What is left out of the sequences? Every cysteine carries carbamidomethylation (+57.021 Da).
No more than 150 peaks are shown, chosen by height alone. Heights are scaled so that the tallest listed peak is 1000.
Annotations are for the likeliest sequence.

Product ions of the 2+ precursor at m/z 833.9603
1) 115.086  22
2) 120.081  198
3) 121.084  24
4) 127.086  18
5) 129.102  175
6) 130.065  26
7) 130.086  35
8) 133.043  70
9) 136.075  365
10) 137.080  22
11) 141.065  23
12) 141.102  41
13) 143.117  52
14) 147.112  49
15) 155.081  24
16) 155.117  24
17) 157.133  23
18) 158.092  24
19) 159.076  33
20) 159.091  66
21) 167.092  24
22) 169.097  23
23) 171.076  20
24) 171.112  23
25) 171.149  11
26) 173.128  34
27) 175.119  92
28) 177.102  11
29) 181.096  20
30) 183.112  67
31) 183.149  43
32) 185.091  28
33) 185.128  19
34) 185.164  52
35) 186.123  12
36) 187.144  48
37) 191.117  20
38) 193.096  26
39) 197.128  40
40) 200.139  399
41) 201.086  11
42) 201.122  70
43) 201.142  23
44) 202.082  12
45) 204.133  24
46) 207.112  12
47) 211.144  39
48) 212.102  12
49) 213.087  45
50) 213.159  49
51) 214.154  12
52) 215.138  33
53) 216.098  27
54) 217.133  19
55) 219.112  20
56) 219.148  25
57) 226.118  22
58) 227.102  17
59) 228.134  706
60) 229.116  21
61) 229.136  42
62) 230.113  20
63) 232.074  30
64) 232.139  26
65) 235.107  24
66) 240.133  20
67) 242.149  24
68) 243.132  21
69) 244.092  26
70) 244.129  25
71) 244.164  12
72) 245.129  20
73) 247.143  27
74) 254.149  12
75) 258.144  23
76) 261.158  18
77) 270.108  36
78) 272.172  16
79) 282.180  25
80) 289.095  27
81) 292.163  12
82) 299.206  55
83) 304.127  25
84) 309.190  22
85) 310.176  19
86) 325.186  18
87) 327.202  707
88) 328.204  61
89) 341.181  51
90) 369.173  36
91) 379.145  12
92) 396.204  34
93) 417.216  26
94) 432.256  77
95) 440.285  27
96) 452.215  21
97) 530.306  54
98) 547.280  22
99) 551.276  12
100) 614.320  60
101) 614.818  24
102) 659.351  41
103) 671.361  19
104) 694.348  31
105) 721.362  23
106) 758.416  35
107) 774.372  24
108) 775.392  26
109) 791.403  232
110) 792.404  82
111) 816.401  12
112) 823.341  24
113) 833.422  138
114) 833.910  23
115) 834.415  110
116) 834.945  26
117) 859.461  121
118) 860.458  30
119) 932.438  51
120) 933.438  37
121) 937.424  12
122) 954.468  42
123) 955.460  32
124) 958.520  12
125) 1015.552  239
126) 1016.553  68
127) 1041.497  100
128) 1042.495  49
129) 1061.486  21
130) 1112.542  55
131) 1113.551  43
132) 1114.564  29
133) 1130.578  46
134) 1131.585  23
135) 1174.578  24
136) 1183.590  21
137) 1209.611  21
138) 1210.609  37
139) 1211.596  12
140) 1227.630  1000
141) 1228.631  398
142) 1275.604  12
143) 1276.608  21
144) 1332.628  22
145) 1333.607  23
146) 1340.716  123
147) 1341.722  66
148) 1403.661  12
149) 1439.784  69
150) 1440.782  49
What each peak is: nothing assigned
Sequence: unassigned
Measured neutral mass: 1665.906 Da

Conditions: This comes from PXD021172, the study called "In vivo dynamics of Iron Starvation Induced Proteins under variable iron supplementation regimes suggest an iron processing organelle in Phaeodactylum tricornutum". Sampled organism(s): Phaeodactylum tricornutum. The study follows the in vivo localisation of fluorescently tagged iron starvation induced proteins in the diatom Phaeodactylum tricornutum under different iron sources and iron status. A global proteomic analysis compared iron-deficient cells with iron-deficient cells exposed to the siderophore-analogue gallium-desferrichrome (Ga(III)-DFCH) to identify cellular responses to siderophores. Conditions of this sample: material: cells. The sample was digested using trypsin. Spectra from Q Exactive Plus.